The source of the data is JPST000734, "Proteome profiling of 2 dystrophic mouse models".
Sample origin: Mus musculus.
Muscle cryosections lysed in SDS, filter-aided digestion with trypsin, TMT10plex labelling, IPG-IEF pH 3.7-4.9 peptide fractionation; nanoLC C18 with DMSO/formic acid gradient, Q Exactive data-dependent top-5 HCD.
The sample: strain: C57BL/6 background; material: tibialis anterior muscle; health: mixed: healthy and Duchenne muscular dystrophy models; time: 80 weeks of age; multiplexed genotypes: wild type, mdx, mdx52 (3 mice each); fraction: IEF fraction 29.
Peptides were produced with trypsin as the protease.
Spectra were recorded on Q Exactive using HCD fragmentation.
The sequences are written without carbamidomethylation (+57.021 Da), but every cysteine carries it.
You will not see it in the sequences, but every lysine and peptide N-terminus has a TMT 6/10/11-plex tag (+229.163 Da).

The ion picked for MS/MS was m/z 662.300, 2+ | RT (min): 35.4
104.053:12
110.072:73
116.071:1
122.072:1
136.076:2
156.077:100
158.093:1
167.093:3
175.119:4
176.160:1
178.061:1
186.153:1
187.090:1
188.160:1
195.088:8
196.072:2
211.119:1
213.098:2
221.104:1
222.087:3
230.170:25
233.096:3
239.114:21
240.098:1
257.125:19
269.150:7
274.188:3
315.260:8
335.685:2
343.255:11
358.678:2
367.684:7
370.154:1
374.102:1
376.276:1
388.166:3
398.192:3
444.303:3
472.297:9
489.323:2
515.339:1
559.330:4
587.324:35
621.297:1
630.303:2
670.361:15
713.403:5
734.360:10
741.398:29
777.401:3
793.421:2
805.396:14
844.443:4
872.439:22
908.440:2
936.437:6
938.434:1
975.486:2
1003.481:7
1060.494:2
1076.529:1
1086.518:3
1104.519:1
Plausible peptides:
1. IEDM(+15.99)AMMTH [low, 50%]
2. LEDM(+15.99)AMMTH [low, 50%]
Fragment annotation (best match): 156.077 = y1+; 110.072 = Imm-H; 587.324 = b3+; 741.398 = b5-CH4SO+; 230.170 = intact tag; 872.439 = b6-CH4SO+; 239.114 = y2-H2O+; 257.125 = y2+; 670.361 = b4-CH4SO+; 805.396 = b5+; 104.053 = Imm-M; 343.255 = b1+; 734.360 = b4+; 472.297 = b2+; 315.260 = a1+; 1003.481 = b7-CH4SO+; 936.437 = b6+; 559.330 = a3+; 388.166 = y3+; 233.096 = MT internal; 444.303 = a2+; 777.401 = a5+; 630.303 = parent-CH4SO++; 908.440 = a6+; 370.154 = y3-H2O+